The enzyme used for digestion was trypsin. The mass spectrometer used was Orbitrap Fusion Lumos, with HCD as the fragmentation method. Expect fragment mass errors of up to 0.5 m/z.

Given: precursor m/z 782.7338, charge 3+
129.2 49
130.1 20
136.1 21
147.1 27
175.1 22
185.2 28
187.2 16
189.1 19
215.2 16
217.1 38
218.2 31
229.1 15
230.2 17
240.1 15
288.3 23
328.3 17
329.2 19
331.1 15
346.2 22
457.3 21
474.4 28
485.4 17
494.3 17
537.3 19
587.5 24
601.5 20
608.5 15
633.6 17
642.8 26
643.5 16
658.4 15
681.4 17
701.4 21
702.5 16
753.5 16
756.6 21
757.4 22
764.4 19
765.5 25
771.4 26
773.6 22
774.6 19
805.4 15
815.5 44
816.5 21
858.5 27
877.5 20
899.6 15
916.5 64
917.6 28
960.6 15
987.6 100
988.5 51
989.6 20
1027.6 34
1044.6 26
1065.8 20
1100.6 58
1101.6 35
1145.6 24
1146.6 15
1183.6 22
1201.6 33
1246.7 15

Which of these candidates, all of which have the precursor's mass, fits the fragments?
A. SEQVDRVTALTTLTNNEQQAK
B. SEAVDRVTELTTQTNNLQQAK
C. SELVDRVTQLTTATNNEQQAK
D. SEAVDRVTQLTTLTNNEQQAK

Selected: B, SEAVDRVTELTTQTNNLQQAK. How many b and y ions match? 10 for A, 23 for B, 9 for C and 14 for D.

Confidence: 0.99
Marked peaks: 129.2 y1-H2O, 147.1 y1, 189.1 a2, 217.1 b2, 218.2 y2, 288.3 b3, 328.3 y3-H2O, 329.2 y3-NH3, 346.2 y3, 457.3 y4-NH3, 474.4 y4, 494.3 b9²⁺, 587.5 y5, 601.5 b11²⁺, 658.4 b6, 701.4 y6, 757.4 b7, 815.5 y7, 816.5 y7+i, 858.5 b8, 899.6 y8-NH3, 916.5 y8, 917.6 y8+i, 987.6 b9, 988.5 b9+i, 1027.6 y9-NH3, 1044.6 y9, 1065.8 y19²⁺, 1100.6 b10 or b20²⁺, 1145.6 y10, 1146.6 y10+i, 1183.6 b11-H2O, 1201.6 b11, 1246.7 y11